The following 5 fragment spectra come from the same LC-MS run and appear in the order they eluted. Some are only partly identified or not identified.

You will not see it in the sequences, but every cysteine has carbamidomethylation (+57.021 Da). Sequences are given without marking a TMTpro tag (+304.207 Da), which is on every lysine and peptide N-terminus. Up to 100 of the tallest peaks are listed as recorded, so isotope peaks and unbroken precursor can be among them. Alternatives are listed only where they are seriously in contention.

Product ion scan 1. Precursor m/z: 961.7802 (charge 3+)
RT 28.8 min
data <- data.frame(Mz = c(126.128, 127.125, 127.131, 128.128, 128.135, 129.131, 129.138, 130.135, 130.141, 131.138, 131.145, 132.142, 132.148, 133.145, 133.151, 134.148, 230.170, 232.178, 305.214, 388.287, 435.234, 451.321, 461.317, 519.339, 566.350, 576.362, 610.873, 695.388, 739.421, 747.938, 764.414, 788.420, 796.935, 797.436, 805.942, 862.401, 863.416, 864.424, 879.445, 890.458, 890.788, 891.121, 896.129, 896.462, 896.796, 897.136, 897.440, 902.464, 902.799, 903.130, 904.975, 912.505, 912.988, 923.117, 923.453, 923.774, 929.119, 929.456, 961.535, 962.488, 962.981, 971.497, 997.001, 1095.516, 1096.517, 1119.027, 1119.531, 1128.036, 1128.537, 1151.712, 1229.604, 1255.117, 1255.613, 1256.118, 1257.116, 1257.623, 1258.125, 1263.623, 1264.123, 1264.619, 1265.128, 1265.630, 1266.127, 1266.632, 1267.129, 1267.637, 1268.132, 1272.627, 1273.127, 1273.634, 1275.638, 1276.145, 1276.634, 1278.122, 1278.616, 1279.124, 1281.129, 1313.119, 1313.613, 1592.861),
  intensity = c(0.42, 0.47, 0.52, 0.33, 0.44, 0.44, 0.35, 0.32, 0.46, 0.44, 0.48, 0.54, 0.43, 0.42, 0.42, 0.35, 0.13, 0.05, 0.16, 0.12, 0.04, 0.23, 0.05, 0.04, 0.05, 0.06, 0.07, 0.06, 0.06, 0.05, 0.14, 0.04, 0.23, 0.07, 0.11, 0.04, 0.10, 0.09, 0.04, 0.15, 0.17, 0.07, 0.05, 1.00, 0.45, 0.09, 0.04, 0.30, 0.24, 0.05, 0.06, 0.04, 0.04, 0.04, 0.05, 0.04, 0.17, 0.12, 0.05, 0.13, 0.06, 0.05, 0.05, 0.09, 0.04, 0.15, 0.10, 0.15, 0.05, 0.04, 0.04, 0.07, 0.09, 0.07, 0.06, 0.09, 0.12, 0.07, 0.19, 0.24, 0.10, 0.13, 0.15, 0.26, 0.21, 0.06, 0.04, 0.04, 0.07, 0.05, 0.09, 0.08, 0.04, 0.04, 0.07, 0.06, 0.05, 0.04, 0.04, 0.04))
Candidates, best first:
1. RSGKNS[Phospho]QEDSEDS[Phospho]EDK (secure, 99%)
Protein's organism: Homo sapiens; Observed mass: 2882.319 Da
Annotation:
- 126.128: reporter
- 127.125: reporter
- 127.131: reporter
- 128.128: reporter
- 128.135: reporter
- 129.131: reporter
- 129.138: reporter
- 130.135: reporter
- 130.141: reporter
- 131.138: reporter
- 131.145: reporter
- 132.142: reporter
- 132.148: reporter
- 133.145: reporter
- 133.151: reporter
- 134.148: reporter
- 305.214: intact tag
- 451.321: y1
- 461.317: b1
- 519.339: b4++
- 566.350: y2
- 576.362: b5++
- 610.873: b6-H3PO4++
- 695.388: y3
- 739.421: b8-H3PO4++
- 764.414: y4-H3PO4
- 788.420: b8++
- 796.935: b9-H3PO4++
- 797.436: b9-H3PO4++ isotope
- 862.401: y4
- 879.445: y5-H3PO4
- 904.975: b11-H3PO4++
- 929.119: precursor-H3PO4+++
- 929.456: precursor-H3PO4+++ isotope
- 1095.516: y7-H3PO4
- 1096.517: y7-H3PO4 isotope
- 1151.712: b5
- 1592.861: b9-H3PO4

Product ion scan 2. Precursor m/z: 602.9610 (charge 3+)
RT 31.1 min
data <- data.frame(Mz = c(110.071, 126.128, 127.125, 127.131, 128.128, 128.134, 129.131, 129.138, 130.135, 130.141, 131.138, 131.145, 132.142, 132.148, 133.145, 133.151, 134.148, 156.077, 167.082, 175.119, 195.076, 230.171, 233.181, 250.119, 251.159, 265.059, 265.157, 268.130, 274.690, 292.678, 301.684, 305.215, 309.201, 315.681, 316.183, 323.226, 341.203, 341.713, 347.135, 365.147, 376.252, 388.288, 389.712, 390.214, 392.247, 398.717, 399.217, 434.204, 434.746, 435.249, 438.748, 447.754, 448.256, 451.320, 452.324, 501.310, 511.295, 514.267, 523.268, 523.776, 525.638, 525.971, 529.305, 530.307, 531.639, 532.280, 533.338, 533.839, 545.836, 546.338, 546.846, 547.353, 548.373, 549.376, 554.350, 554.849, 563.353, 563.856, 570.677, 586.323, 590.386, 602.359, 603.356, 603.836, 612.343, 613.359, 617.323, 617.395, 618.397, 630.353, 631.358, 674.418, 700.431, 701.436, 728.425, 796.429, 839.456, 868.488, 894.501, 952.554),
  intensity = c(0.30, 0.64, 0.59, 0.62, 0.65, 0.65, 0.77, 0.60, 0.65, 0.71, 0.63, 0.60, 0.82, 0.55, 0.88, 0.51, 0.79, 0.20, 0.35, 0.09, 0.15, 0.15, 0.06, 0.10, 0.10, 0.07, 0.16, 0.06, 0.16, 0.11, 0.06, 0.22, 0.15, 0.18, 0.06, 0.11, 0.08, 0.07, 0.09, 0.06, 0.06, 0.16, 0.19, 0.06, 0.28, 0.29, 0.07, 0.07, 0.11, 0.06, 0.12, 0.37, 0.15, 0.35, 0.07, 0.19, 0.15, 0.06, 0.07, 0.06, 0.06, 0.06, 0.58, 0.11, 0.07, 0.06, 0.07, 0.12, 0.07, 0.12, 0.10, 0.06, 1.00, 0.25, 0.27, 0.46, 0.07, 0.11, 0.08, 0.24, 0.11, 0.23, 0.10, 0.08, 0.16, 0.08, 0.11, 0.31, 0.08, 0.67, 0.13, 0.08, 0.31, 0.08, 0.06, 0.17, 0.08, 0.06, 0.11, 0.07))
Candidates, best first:
1. SHTPS[Phospho]PTS[Phospho]PK (probable, 95%)
2. SHTPS[Phospho]PT[Phospho]SPK (outside chance, 5%)
The site of the modification is ambiguous.
Protein's organism: Homo sapiens; Observed mass: 1805.861 Da
Annotation (best match):
- 110.071: imm H
- 126.128: reporter
- 127.125: reporter
- 127.131: reporter
- 128.128: reporter
- 128.134: reporter
- 129.131: reporter
- 129.138: reporter
- 130.135: reporter
- 130.141: reporter
- 131.138: reporter
- 131.145: reporter
- 132.142: reporter
- 132.148: reporter
- 133.145: reporter
- 133.151: reporter
- 134.148: reporter
- 265.059: PS[Phospho] internal
- 265.157: b2++
- 274.690: y2++
- 305.215: intact tag
- 309.201: y3-H3PO4++
- 315.681: b3++
- 316.183: b3++ isotope
- 392.247: b1
- 398.717: b5-H3PO4++
- 399.217: b5-H3PO4++ isotope
- 451.320: y1
- 452.324: y1 isotope
- 501.310: a2
- 511.295: b2-H2O
- 529.305: b2
- 530.307: b2 isotope
- 548.373: y2
- 549.376: y2 isotope
- 612.343: b3-H2O
- 617.395: y3-H3PO4
- 618.397: y3-H3PO4 isotope
- 630.353: b3
- 631.358: b3 isotope
- 796.429: b5-H3PO4

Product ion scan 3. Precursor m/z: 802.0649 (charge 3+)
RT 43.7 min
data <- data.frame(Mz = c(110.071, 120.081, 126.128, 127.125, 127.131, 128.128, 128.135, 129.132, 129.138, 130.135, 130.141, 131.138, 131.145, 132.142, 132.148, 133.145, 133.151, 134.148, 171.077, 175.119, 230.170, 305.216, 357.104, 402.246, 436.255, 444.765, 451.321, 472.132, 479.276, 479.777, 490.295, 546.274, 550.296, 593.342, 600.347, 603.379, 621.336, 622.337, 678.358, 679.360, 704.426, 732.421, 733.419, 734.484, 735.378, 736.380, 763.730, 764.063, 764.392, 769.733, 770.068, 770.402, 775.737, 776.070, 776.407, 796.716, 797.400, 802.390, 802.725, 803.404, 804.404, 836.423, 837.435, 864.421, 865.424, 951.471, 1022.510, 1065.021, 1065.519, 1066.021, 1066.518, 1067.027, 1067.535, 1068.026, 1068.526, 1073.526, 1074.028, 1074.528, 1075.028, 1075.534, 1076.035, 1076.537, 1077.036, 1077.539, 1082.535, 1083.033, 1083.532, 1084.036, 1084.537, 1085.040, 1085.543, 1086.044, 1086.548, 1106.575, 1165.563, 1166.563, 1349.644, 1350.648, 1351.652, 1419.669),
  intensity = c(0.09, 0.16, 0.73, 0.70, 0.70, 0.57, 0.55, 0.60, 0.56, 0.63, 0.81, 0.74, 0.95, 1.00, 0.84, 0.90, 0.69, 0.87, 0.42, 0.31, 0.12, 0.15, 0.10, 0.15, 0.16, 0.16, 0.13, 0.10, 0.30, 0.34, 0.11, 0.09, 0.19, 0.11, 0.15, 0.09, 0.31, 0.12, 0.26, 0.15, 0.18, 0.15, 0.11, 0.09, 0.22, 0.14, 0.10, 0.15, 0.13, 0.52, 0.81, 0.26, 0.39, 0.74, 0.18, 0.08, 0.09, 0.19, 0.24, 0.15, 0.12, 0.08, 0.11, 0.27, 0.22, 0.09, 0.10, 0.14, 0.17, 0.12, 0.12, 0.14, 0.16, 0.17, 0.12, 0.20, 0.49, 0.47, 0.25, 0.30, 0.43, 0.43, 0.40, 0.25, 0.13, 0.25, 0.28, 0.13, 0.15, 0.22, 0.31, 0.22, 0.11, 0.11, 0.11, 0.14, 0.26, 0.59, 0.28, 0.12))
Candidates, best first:
1. GQLERS[Phospho]PSGSAFGSQENLR (probable, 90%)
Protein's organism: Homo sapiens; Observed mass: 2403.173 Da
Annotation:
- 120.081: imm F
- 126.128: reporter
- 127.125: reporter
- 127.131: reporter
- 128.128: reporter
- 128.135: reporter
- 129.132: reporter
- 129.138: reporter
- 130.135: reporter
- 130.141: reporter
- 131.138: reporter
- 131.145: reporter
- 132.142: reporter
- 132.148: reporter
- 133.145: reporter
- 133.151: reporter
- 134.148: reporter
- 175.119: y1
- 305.216: intact tag
- 402.246: y3
- 436.255: b5-NH3++
- 444.765: b5++
- 479.276: b6-H3PO4++
- 479.777: b6-H3PO4++ isotope
- 490.295: b2
- 603.379: b3
- 704.426: a4
- 732.421: b4
- 733.419: b4 isotope
- 1165.563: y11
- 1166.563: y11 isotope
- 1349.644: y13

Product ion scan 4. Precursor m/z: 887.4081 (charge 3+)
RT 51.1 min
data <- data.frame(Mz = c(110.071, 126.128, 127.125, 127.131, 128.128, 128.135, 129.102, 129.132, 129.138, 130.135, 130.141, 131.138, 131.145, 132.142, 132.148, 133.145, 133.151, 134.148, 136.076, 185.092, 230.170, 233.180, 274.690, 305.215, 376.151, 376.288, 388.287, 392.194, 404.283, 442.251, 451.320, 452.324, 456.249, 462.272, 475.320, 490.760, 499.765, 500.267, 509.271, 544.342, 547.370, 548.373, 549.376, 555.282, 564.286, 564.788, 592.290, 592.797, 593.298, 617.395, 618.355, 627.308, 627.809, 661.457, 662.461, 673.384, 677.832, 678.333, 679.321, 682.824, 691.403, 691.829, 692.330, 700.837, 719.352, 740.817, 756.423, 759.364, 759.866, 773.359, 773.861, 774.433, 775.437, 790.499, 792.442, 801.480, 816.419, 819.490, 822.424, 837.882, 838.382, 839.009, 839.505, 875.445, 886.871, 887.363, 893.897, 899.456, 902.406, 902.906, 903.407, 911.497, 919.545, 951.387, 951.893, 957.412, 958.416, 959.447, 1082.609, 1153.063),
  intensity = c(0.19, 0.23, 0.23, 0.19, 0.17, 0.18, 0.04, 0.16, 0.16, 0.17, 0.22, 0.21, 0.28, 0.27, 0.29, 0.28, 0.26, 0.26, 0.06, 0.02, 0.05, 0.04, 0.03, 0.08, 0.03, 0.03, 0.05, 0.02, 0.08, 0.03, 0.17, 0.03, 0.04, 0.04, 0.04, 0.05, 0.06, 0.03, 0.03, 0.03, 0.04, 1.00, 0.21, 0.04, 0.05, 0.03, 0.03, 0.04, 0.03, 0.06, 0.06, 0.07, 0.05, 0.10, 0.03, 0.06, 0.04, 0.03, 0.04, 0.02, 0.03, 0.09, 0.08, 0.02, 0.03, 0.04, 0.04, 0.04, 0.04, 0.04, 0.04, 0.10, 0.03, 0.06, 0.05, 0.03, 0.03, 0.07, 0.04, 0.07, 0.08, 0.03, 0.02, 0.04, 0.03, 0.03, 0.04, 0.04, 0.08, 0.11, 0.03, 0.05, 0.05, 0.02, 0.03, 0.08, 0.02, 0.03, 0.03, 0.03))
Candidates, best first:
1. VASETHS[Phospho]EGS[Phospho]EYEELPK (favoured, 65%)
2. VAS[Phospho]ETHSEGS[Phospho]EYEELPK (outside chance, 15%)
3. VASET[Phospho]HSEGS[Phospho]EYEELPK (outside chance, 15%)
The site of the modification is ambiguous.
Protein's organism: Homo sapiens; Observed mass: 2659.202 Da
Annotation (best match):
- 110.071: imm H
- 126.128: reporter
- 127.125: reporter
- 127.131: reporter
- 128.128: reporter
- 128.135: reporter
- 129.132: reporter
- 129.138: reporter
- 130.135: reporter
- 130.141: reporter
- 131.138: reporter
- 131.145: reporter
- 132.142: reporter
- 132.148: reporter
- 133.145: reporter
- 133.151: reporter
- 134.148: reporter
- 136.076: imm Y
- 274.690: y2++
- 305.215: intact tag
- 376.288: a1
- 404.283: b1
- 451.320: y1
- 452.324: y1 isotope
- 456.249: b6-H2O++
- 475.320: b2
- 499.765: b7-H3PO4++
- 500.267: b7-H3PO4++ isotope
- 544.342: b3-H2O
- 548.373: y2
- 549.376: y2 isotope
- 564.286: b8-H3PO4++
- 564.788: b8-H3PO4++ isotope
- 592.797: b9-H3PO4++
- 593.298: b9-H3PO4++ isotope
- 661.457: y3
- 662.461: y3 isotope
- 673.384: b4-H2O
- 740.817: b11-H3PO4++
- 774.433: b5-H2O
- 775.437: b5-H2O isotope
- 790.499: y4
- 792.442: b5
- 911.497: b6-H2O
- 919.545: y5
- 951.387: b14-H3PO4++
- 951.893: b14-H3PO4++ isotope
- 1082.609: y6

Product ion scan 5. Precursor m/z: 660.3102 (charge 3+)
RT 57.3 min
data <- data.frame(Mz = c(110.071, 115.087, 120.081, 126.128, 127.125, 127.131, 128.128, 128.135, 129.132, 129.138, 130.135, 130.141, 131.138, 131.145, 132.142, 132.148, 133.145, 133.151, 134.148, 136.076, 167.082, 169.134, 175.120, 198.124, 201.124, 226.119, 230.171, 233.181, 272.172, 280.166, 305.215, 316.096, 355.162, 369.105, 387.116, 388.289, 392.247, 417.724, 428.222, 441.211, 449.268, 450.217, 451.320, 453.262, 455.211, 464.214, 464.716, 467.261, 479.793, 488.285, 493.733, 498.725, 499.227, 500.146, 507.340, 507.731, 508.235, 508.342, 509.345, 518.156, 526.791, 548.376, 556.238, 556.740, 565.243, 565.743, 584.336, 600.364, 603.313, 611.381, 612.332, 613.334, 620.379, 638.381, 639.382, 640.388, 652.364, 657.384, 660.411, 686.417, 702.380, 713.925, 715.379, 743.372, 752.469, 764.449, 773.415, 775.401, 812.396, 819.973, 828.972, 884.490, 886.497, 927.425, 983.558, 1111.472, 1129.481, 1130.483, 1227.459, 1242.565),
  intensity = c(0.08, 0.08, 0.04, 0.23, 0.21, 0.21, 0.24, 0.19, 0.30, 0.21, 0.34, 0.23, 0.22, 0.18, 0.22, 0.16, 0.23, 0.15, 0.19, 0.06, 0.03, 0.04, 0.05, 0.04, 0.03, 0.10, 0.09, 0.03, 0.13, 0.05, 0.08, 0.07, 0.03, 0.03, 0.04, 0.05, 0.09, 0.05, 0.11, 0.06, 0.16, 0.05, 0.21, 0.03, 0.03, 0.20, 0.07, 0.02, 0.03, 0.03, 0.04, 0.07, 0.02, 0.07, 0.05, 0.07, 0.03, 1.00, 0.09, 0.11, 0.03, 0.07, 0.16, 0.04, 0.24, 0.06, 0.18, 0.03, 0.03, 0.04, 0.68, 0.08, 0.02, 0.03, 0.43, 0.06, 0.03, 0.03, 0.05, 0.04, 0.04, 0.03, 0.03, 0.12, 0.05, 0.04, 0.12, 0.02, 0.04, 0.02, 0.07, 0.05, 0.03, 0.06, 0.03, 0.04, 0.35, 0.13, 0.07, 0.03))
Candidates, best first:
1. SGYMS[Phospho]DSDLMGK (secure, 98%)
Protein's organism: Homo sapiens; Observed mass: 1977.909 Da
Annotation:
- 126.128: reporter
- 127.125: reporter
- 127.131: reporter
- 128.128: reporter
- 128.135: reporter
- 129.132: reporter
- 129.138: reporter
- 130.135: reporter
- 130.141: reporter
- 131.138: reporter
- 131.145: reporter
- 132.142: reporter
- 132.148: reporter
- 133.145: reporter
- 133.151: reporter
- 134.148: reporter
- 136.076: imm Y
- 305.215: intact tag
- 392.247: b1
- 449.268: b2
- 451.320: y1
- 508.342: y2
- 509.345: y2 isotope
- 584.336: a3
- 612.332: b3
- 613.334: b3 isotope
- 639.382: y3
- 640.388: y3 isotope
- 715.379: a4
- 743.372: b4
- 752.469: y4
- 812.396: b5-H3PO4
- 927.425: b6-H3PO4
- 1129.481: b8-H3PO4
- 1130.483: b8-H3PO4 isotope
- 1227.459: b8
- 1242.565: b9-H3PO4

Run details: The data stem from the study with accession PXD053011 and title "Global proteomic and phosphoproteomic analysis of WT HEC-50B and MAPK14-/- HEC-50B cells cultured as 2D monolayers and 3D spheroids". Sample source (organism): Homo sapiens. Experimental condition: strain: HEC-50B; material: cells; time: 12 days culture; extract: phosphopeptides (Fe-NTA enrichment); mixed conditions: wild type and MAPK14 knockout, 2D monolayer and 3D spheroid; fraction: 3. The enzyme used for digestion was trypsin. Mass spectrometer Orbitrap Exploris 480, fragmentation HCD.